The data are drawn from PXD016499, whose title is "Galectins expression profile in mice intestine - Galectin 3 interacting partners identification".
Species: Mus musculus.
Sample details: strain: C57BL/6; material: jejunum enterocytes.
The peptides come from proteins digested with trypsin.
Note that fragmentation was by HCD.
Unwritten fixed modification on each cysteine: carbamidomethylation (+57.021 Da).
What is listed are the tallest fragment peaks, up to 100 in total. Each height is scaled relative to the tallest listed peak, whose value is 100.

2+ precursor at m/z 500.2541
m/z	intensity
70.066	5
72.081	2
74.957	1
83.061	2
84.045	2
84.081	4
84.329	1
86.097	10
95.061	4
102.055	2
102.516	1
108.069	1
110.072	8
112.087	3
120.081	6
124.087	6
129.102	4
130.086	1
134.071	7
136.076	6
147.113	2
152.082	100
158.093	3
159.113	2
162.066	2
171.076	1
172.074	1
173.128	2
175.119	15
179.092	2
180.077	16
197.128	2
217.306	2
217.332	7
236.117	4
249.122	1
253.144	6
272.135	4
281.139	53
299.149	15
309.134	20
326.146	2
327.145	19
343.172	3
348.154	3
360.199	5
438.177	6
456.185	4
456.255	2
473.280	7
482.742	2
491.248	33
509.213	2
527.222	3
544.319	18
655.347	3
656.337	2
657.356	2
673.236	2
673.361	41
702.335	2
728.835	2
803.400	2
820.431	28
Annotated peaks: a1 152.082 | y6 673.361 | prec-H2O++ 491.248 | y7 820.431 | b2-H2O 309.134 | b2 327.145 | y5 544.319 | b1 180.077 | y1 175.119 | a2 299.149 | immonium L/I 86.097 | immonium H 110.072 | y4 473.280 | b3-H2O 438.177 | immonium F 120.081 | y3 360.199 | y2-NH3 272.135 | b3 456.185 | y6-H2O 655.347 | y1-NH3 158.093 | int. FEA 348.154 | y3-NH3 343.172 | b4 527.222 | immonium R-NH3 112.087 | y6-NH3 656.337 | y7-NH3 803.400 | immonium E 102.055 | b4-H2O 509.213 | y4-NH3 456.255 | immonium E-H2O 84.045
Top hit: (ac)-HFEALANR, probability 85% / another sequence or form, probability 15%
Molecular formula: C44H66N14O13; Precursor error: +0.3 ppm; Bonds covered: 6 of 7; From protein: Protein transport protein Sec23A (Sec23a, Q01405); Protein positions: 330-337; Organism: Mus musculus; Residues whose order the peaks leave open: A6-N7